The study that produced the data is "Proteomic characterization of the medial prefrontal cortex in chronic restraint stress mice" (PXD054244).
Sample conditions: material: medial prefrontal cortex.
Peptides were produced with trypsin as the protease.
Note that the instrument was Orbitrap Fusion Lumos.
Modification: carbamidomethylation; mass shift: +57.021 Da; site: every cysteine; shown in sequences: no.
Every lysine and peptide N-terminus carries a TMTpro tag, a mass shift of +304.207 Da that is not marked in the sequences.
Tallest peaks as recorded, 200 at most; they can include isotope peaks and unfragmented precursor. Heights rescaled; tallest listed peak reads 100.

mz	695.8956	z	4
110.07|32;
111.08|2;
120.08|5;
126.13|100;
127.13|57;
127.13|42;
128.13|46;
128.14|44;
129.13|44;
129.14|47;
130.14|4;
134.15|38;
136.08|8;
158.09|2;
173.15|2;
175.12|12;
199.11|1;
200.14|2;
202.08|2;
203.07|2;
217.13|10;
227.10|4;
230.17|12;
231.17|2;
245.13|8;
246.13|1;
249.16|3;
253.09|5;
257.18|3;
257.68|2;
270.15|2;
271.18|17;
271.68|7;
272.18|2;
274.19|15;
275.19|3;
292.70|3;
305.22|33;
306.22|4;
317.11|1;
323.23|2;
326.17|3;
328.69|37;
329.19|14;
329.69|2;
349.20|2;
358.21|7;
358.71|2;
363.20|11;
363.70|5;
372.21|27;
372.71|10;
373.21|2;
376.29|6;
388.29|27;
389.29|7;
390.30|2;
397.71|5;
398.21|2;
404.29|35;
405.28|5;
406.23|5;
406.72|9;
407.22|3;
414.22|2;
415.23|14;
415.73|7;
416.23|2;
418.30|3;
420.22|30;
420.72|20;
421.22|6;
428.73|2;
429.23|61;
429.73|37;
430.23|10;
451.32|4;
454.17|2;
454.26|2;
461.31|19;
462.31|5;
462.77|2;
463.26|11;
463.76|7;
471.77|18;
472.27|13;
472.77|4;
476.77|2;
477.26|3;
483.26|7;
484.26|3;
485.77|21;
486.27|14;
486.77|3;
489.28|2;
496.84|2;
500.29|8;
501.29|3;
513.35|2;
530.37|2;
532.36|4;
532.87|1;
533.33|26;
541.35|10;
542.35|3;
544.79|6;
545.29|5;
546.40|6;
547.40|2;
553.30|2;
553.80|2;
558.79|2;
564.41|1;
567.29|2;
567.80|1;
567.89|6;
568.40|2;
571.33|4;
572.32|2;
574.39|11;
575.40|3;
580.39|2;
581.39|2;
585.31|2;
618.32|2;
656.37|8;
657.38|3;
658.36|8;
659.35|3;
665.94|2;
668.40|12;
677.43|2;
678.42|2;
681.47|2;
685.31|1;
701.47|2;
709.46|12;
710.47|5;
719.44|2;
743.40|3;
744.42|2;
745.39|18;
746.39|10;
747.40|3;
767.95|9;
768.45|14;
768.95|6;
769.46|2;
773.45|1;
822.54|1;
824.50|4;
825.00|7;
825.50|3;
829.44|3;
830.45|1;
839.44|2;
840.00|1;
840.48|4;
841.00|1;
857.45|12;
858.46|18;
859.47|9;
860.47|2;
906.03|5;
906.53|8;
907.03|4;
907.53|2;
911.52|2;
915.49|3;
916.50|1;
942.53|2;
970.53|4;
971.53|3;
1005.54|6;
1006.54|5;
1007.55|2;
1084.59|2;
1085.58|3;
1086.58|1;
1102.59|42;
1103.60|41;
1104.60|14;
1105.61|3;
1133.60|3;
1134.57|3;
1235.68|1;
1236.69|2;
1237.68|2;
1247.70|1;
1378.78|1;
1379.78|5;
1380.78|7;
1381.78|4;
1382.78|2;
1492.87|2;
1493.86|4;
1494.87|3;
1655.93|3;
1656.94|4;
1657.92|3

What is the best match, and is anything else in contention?
VHDSNIYIKPFLSSAPEVR [99%]

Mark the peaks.
126.13 reporter | 429.23 b5++ | 127.13 reporter | 129.14 reporter | 128.13 reporter | 128.14 reporter | 129.13 reporter | 1102.59 y10 | 127.13 reporter | 1103.60 y10 isotope | 134.15 reporter | 328.69 b3++ | 429.73 b5++ isotope | 404.29 b1 | 305.22 cleaved tag | 110.07 imm(H) | 420.22 b5-H2O++ | 372.21 b4++ | 485.77 b6++ | 420.72 b5-H2O++ isotope | 745.39 y7 | 858.46 y8 | 271.18 b2++ | 274.19 y2 | 1104.60 y10 2nd isotope | 768.45 y11++ isotope | 486.27 b6++ isotope | 329.19 b3++ isotope | 175.12 y1 | 857.45 b5 | 709.46 int(YIK) | 363.20 b4-H2O++ | 746.39 y7 isotope | 372.71 b4++ isotope | 217.13 int(PF-CO) | 430.23 b5++ 2nd isotope | 541.35 b2 | 859.47 y8 isotope | 767.95 y11++ | 136.08 imm(Y) | 245.13 int(PF) | 906.53 y13++ isotope | 656.37 b3 | 658.36 y6 | 500.29 y4 | 483.26 y4-NH3 | 271.68 b2++ isotope | 376.29 a1 | 768.95 y11++ 2nd isotope | 421.22 b5-H2O++ 2nd isotope | 1005.54 y9 | 546.40 int(IK) | 1006.54 y9 isotope | 710.47 int(YIK) isotope | 120.08 imm(F) | 253.09 int(HD) | 906.03 y13++ | 363.70 b4-H2O++ isotope | 907.03 y13++ 2nd isotope | 306.22 cleaved tag isotope | 970.53 b6 | 130.14 reporter | 227.10 int(PE) | 571.33 y5 | 824.50 y12++ | 1105.61 a7 | 486.77 b6++ 2nd isotope | 743.40 b4 | 542.35 b2 isotope | 659.35 y6 isotope | 501.29 y4 isotope | 971.53 b6 isotope | 657.38 b3 isotope | 484.26 y4-NH3 isotope | 275.19 y2 isotope | 326.17 int(PEV) | 1133.60 b7 | 747.40 y7 2nd isotope | 329.69 b3++ 2nd isotope | 373.21 b4++ 2nd isotope | 513.35 a2 | 111.08 imm(H) isotope | 272.18 b2++ 2nd isotope | 547.40 int(IK) isotope | 454.17 int(HDSN) | 677.43 int(KPF) | 476.77 b6-H2O++ | 1007.55 y9 2nd isotope | 769.46 y11++ 3rd isotope | 202.08 int(SN) | 1084.59 y10-H2O | 907.53 y13++ 3rd isotope | 558.79 b7-NH3++ | 203.07 int(DS) | 158.09 y1-NH3 | 530.37 int(KP) | 839.44 b5-H2O | 317.11 int(DSN) | 840.00 b9++ | 199.11 int(PE-CO) | 246.13 int(PF) isotope | 822.54 int(IYIK)

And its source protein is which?
Protein phosphatase 1H (Ppm1h, Q3UYC0), residues 398 to 416.

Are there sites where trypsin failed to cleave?
No missed cleavages.